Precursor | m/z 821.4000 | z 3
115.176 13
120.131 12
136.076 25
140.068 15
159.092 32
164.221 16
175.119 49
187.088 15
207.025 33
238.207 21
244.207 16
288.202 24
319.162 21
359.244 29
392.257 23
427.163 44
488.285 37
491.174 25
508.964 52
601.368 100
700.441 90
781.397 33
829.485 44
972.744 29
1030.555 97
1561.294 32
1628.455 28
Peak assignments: 175.12 = y1, 288.20 = y2, 359.24 = y3, 488.29 = y4, 601.37 = y5, 700.44 = y6, 829.49 = y7, 1030.56 = y9, 427.16 = b3-H2O, 136.08 = imm(Y), 159.09 = imm(W)
Ranked matches:
  EQ[Deamidated]WYAGINPSDGINSEVLEAIR, 85%
  none of these, 15%
PTMs: deamidation on Q2 | Chemical formula: C108H164N28O38 | Calculated mass: 2461.1761 Da | Mass error: +0.8 ppm | Intensity explained: 60% | Bonds covered: 8 of 21 | Protein match: Mitotic interactor and substrate of PLK1 (MISP, Q8IVT2) | Position in protein: 635-656 | Taxon: Homo sapiens | Precursor neutral mass: 2461.178 Da

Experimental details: Biological source: Homo sapiens. Digestion: trypsin. Fragmented by HCD.